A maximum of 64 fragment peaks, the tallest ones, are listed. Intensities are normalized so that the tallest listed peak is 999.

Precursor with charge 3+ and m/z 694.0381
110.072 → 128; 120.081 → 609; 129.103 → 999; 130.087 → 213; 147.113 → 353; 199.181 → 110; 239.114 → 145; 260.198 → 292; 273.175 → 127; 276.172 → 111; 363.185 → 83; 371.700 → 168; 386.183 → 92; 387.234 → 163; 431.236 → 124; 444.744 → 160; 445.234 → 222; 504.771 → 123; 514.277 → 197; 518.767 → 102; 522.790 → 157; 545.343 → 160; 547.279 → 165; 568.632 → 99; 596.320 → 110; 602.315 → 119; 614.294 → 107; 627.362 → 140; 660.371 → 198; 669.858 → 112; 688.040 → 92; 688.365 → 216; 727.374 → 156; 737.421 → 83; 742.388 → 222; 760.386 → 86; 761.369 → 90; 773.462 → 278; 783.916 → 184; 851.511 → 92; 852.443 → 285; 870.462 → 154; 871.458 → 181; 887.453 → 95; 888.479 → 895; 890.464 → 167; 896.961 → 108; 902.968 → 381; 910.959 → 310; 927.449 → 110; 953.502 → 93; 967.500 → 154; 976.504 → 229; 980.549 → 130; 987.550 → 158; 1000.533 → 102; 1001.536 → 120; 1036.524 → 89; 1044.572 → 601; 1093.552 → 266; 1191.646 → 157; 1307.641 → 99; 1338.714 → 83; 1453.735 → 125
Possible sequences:
1. KFTHIDFFGVDLDREIK (confidence 0.99)
Intensity explained: 86%
Bonds covered: 15 of 16
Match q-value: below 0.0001
From protein: Large ribosomal subunit protein bL25 (rplY, Q72BR0)
Species: Nitratidesulfovibrio vulgaris
Labelled peaks: 147.11 [y1], 260.20 [y2], 545.34 [y4], 273.18 [y4++], 660.37 [y5], 773.46 [y6], 387.23 [y6++], 888.48 [y7], 444.74 [y7++], 987.55 [y8], 1044.57 [y9], 522.79 [y9++], 1191.65 [y10], 596.32 [y10++], 1338.71 [y11], 669.86 [y11++], 1453.74 [y12], 727.37 [y12++], 783.92 [y13++], 852.44 [y14++], 568.63 [y14+++], 902.97 [y15++], 602.32 [y15+++], 976.50 [y16++], 276.17 [b2], 514.28 [b4], 627.36 [b5], 742.39 [b6], 371.70 [b6++], 445.23 [b7++], 1036.52 [b8], 518.77 [b8++], 1093.55 [b9], 547.28 [b9++], 1307.64 [b11], 910.96 [b15++], 967.50 [b16++], 129.10 [y1-H2O], 130.09 [y1-NH3], 870.46 [y7-H2O], 363.19 [b6-NH3++], 871.46 [b7-H2O], 688.04 [parent-H2O+++], 688.37 [parent-NH3+++], 239.11 [TH internal], 386.18 [FTH internal], 110.07 [Imm-H], 120.08 [Imm-F]

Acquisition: Species in the dataset: Nitratidesulfovibrio vulgaris str. Hildenborough and Methanococcus maripaludis S2. Experimental condition: material: whole cells; medium: CCMA medium, anaerobic, 37 °C; time: stationary phase. Enzyme: trypsin. The spectra come from Orbitrap Exploris 480, and fragmentation was by HCD.